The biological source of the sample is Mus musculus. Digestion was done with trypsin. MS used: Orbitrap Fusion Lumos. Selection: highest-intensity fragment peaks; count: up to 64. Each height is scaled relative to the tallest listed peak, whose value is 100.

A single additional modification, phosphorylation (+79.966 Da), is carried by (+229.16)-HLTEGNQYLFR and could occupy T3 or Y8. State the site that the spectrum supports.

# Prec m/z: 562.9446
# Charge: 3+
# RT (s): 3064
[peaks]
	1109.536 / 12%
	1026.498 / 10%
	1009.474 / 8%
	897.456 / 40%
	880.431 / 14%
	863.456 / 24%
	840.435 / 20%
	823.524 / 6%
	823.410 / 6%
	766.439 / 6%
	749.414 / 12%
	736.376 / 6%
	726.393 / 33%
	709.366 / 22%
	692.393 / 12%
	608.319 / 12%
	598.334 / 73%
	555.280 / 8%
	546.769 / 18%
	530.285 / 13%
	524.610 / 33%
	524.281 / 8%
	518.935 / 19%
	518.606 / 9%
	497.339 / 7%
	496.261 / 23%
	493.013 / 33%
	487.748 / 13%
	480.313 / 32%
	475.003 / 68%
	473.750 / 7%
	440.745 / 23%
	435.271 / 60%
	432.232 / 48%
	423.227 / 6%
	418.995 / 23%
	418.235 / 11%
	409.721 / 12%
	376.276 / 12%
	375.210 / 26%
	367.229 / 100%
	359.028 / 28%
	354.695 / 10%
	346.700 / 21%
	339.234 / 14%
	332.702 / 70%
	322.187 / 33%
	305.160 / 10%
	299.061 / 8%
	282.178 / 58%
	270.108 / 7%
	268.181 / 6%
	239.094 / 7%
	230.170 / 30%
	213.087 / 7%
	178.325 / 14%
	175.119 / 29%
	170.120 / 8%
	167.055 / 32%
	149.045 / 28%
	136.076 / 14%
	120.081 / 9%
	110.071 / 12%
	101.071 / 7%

y4+ at 598.334, y5+ at 726.393 and y7+ at 897.456 can be matched with the modification on T3, but not with it on Y8. Site = T3; peptide = (+229.16)-HLT(+79.97)EGNQYLFR.

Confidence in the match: 0.99
Annotated peaks: imm. Q at 101.071 | imm. H at 110.071 | imm. F at 120.081 | imm. Y at 136.076 | y1+ at 175.119 | intact tag at 230.170 | b3-H3PO4++ at 282.178 | y2-NH3+ at 305.160 | y2+ at 322.187 | a1+ at 339.234 | b4-H3PO4++ at 346.700 | b1+ at 367.229 | b5-H3PO4++ at 375.210 | b6-H3PO4++ at 432.232 | y3+ at 435.271 | b2+ at 480.313 | b7-H3PO4++ at 496.261 | precursor-H3PO4+++ at 530.285 | y4+ at 598.334 | b4-H3PO4+ at 692.393 | y5-NH3+ at 709.366 | y5+ at 726.393 | b5-H3PO4+ at 749.414 | y6-NH3+ at 823.410 | y6+ at 840.435 | b6-H3PO4+ at 863.456 | y7-NH3+ at 880.431 | y7+ at 897.456 | y8-NH3+ at 1009.474 | y8+ at 1026.498 | y9-H3PO4+ at 1109.536